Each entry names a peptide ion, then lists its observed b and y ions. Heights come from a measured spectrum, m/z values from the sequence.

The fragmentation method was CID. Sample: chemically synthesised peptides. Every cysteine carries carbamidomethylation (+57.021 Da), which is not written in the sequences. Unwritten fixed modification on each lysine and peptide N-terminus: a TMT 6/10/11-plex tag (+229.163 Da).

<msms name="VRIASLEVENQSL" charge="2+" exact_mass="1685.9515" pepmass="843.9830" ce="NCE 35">
<x>329.2386 435.2921 461.2354 485.3397 499.8134 549.3477 590.2780 598.4238 613.8690 669.4609 670.8904 679.8674 689.3464 734.9197 756.4929 778.4357 818.3890 869.5770 998.6196 1097.6880 1226.7306 1340.7736 1358.7274 1468.8322</x>
<intensity>3.00 1.00 1.00 5.00 17.00 9.00 1.00 3.00 35.01 8.00 45.00 38.99 2.00 100.00 13.00 62.01 1.00 10.00 32.01 20.00 24.00 11.00 3.00 3.00</intensity>
<annotation>"b1+" "b6++" "y4+" "b2+" "b7++" "b8++" "y5+" "b3+" "b9++" "b4+" "b10++" "y12++" "y6+" "b11++" "b5+" "b12++" "y7+" "b6+" "b7+" "b8+" "b9+" "b10+" "y12+" "b11+"</annotation>
</msms>

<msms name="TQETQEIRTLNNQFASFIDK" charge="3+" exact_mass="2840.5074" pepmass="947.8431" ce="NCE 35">
<x>331.2179 376.2757 459.2765 491.3027 588.3190 604.3867 608.3302 658.8540 689.3668 706.8722 715.3961 751.4551 763.4142 772.4175 817.4253 829.4390 838.4872 891.9886 893.4683 909.5243 948.5306 967.0025 1002.5211 1013.0519 1046.0370 1056.5928 1059.5520 1077.0813 1119.5713 1127.6051 1176.1133 1184.6512 1192.1263 1215.6531 1233.6267 1256.1556 1298.6942 1316.7008 1412.7372 1429.7848 1525.8212 1543.8278 1626.8689</x>
<intensity>4.00 47.00 5.00 10.00 14.00 9.00 4.00 2.00 8.00 4.00 3.00 12.00 2.00 6.00 17.00 11.00 24.00 6.00 12.00 18.01 3.00 18.01 23.00 3.00 15.00 12.00 9.00 5.00 8.00 23.00 14.00 5.00 7.00 3.00 100.00 11.00 9.00 3.00 4.00 2.00 1.00 1.00 2.00</intensity>
<annotation>"b1+" "y1+" "b2+" "y2+" "b3+" "y3+" "b8++" "b9++" "b4+" "y10++" "b10++" "y4+" "y11++" "b11++" "b5+" "b12++" "y5+" "y13++" "b13++" "y6+" "y14++" "b14++" "b15++" "y15++" "b16++" "y7+" "b7+" "y16++" "b17++" "y17++" "b18++" "y8+" "y18++" "b8+" "b19++" "y19++" "y9+" "b9+" "y10+" "b10+" "y11+" "b11+" "y12+"</annotation>
</msms>

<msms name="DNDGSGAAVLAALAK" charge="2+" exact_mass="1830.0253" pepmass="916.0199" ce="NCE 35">
<x>345.1971 376.2757 447.3128 457.8155 459.2401 557.3633 560.3969 574.2670 600.8793 631.4340 702.4711 718.3205 775.3420 815.5552 846.3791 917.4162 985.6607 1016.4846 1056.6979 1113.7194 1129.5687 1200.7513 1257.7728 1271.6429 1372.7998 1384.7269 1455.7640 1486.8427</x>
<intensity>9.00 23.00 28.00 1.00 12.00 3.00 23.00 100.00 4.00 35.01 31.01 10.00 13.00 39.99 37.01 10.00 18.99 42.99 7.00 13.00 30.00 31.01 83.98 24.00 5.00 18.99 14.00 8.00</intensity>
<annotation>"b1+" "y1+" "y2+" "y7++" "b2+" "y10++" "y3+" "b3+" "y11++" "y4+" "y5+" "b5+" "b6+" "y6+" "b7+" "b8+" "y8+" "b9+" "y9+" "y10+" "b10+" "y11+" "y12+" "b12+" "y13+" "b13+" "b14+" "y14+"</annotation>
</msms>

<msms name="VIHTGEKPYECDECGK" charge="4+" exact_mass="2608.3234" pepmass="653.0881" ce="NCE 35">
<x>433.2972 433.7503 591.6517 624.9672 645.2706 680.4293 693.7970 722.3704 723.3433 742.4373 745.3589 806.9586 837.3974 866.4933 872.4260 886.9739 936.9473 944.4874 965.4579 997.4280 1009.0087 1015.9818 1126.4706 1386.5867</x>
<intensity>3.33 100.00 1.11 25.56 2.22 1.11 1.11 22.22 6.67 11.11 13.33 15.55 11.11 2.22 7.78 10.00 5.55 22.22 6.67 7.78 28.88 7.78 2.22 4.44</intensity>
<annotation>"y2+" "b6++" "b11+++" "y11+++" "y8++" "b4+" "y9++" "y4+" "y14+++" "b9++" "b15+++" "b10++" "y5+" "b6+" "y10++" "b11++" "y11++" "b12++" "y12++" "y6+" "b13++" "y13++" "y7+" "y9+"</annotation>
</msms>

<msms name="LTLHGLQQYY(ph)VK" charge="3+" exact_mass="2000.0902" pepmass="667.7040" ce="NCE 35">
<x>343.2543 347.7261 359.6906 376.2757 432.7789 441.2222 444.3019 475.3441 496.8082 505.2515 557.3860 560.8375 569.2808 625.8228 642.3691 654.3336 694.4449 718.3738 722.8630 751.4664 763.8839 779.4050 813.4182 829.9289 864.5505 881.4371 992.6090 1120.6676 1250.6383</x>
<intensity>13.00 11.00 3.00 100.00 11.00 13.00 7.00 27.00 33.01 14.00 20.00 60.99 7.00 12.00 37.99 7.00 21.00 32.01 5.00 11.00 31.01 4.00 18.01 3.00 22.00 35.01 39.99 7.00 1.00</intensity>
<annotation>"b1+" "b4++" "y3++" "y1+" "b6++" "y4++" "b2+" "y2+" "b7++" "y5++" "b3+" "b8++" "y6++" "y7++" "b9++" "y8++" "b4+" "y3+" "y9++" "b5+" "b10++" "y10++" "b11++" "y11++" "b6+" "y4+" "b7+" "b8+" "y7+"</annotation>
</msms>

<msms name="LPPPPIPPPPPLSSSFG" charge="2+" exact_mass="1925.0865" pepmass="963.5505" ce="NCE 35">
<x>343.2543 791.3934 844.5494 888.4462 941.6022 985.4989 1082.5516 1583.8468</x>
<intensity>6.00 2.00 100.00 3.00 3.00 2.00 81.01 11.00</intensity>
<annotation>"b1+" "y8+" "b6+" "y9+" "b7+" "y10+" "y11+" "y16+"</annotation>
</msms>

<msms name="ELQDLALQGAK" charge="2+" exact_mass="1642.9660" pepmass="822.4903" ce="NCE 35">
<x>359.2128 376.2757 447.3128 472.2969 504.3343 600.3555 632.3929 715.3824 745.4769 816.5141 828.4664 899.5035 929.5981 1012.5876 1044.6251 1140.6462 1172.6836 1197.6677 1268.7048 1285.7677</x>
<intensity>17.00 15.00 6.00 11.00 31.01 15.00 22.00 100.00 26.00 18.01 12.00 28.00 60.99 26.00 15.00 24.00 16.00 6.00 15.00 14.00</intensity>
<annotation>"b1+" "y1+" "y2+" "b2+" "y3+" "b3+" "y4+" "b4+" "y5+" "y6+" "b5+" "b6+" "y7+" "b7+" "y8+" "b8+" "y9+" "b9+" "b10+" "y10+"</annotation>
</msms>